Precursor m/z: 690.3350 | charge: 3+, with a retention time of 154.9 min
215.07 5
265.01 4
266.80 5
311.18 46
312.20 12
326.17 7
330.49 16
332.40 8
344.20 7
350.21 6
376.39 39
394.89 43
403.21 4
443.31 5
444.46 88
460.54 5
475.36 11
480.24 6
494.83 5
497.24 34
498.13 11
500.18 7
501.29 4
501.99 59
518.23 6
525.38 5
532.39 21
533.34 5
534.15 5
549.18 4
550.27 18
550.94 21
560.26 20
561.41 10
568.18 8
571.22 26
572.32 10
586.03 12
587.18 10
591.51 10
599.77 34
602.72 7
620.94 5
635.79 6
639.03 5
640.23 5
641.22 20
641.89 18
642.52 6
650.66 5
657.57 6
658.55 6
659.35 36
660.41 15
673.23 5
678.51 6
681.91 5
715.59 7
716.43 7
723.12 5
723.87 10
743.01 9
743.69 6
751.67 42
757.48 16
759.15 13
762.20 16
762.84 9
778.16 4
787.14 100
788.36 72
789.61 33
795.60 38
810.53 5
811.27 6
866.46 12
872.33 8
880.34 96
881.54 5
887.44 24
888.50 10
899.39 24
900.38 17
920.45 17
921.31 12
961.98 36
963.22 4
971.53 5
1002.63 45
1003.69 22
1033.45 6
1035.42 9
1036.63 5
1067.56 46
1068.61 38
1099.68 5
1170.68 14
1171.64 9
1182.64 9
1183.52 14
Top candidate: (+229.16)-GC(+57.02)IVEVDPAPYAAWYE
Conf.: 0.99
Mods: a TMT 6/10/11-plex tag on the N-terminus and carbamidomethylation on C2
Formula: C93[13C]4H138N19[15N]O28S
Calculated monoisotopic mass: 2067.9815 Da
Share of listed intensity explained: 42%
Backbone bonds with an ion: 9 of 15
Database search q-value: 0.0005
From protein: 40S ribosomal protein S8 (PAPYR_8712, A0ABQ8UH82)
Location: 99-114
Precursor neutral mass: 2067.983 Da
Specificity: one end was not made by the enzyme
Peak annotations:
311.18 y2
497.24 y3
498.13 y3 isotope
532.39 a3
550.27 b8^2 or y4-18
560.26 b3
568.18 y4
586.03 b9^2
659.35 b4
660.41 b4 isotope
751.67 b12^2
787.14 b13^2
880.34 b14^2
887.44 b6
888.50 b6 isotope
899.39 y7
900.38 y7 isotope
1002.63 b7
1003.69 b7 isotope
1067.56 y9
1068.61 y9 isotope
1099.68 b8
1170.68 b9
1171.64 b9 isotope
1182.64 y10

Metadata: Origin (species): Paratrimastix pyriformis. Experimental condition: material: cells; tmt channels: differential centrifugation subcellular fractions (LOPIT). The enzyme used for digestion was trypsin. Peptides were fragmented with CID and the spectra were recorded on Orbitrap Fusion. Low-resolution MS/MS; allow 0.5 m/z on fragment masses.